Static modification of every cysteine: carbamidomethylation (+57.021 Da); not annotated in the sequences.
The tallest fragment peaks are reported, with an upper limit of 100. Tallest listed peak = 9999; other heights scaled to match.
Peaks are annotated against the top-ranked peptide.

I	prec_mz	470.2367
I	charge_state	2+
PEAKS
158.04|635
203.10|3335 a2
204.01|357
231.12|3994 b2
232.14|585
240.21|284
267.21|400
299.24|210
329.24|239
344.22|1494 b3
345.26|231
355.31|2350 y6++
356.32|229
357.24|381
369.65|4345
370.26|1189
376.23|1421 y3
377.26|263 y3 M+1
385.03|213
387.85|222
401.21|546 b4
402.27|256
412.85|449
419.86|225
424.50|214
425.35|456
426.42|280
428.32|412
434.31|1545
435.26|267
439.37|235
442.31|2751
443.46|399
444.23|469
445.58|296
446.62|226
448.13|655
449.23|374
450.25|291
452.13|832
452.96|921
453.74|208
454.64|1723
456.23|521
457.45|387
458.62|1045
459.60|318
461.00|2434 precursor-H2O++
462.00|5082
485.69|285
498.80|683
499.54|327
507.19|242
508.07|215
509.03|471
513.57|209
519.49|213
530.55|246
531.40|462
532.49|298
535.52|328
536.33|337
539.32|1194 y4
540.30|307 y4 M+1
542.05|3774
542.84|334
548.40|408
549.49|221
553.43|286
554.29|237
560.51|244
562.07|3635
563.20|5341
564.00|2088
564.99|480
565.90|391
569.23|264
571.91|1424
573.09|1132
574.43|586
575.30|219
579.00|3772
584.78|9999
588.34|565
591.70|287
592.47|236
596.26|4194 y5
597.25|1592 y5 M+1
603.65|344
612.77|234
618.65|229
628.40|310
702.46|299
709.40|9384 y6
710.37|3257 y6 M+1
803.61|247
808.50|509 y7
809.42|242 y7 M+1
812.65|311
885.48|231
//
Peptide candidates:
* MVLGYSNR (0.95)
Modified residues: none; Calculated mass: 938.4644 Da; Precursor error: -5.9 ppm; Matched intensity: 33%; Bond coverage: 5 of 7; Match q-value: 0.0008; Observed mass: 938.459 Da

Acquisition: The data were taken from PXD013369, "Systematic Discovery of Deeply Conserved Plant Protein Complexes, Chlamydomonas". In terms of species, the sample is from Chlamydomonas reinhardtii. Recorded for this sample: run type: fraction series; strain: UTEX 2337 (cell wall-less); material: whole cells; extract: nuclear extract (CelLytic PN kit); method: size exclusion fractionation (BioSep-SEC-s4000), Orbitrap Fusion; fraction: 34. Proteolysis was carried out with trypsin. Low-resolution MS/MS; allow 0.5 m/z on fragment masses.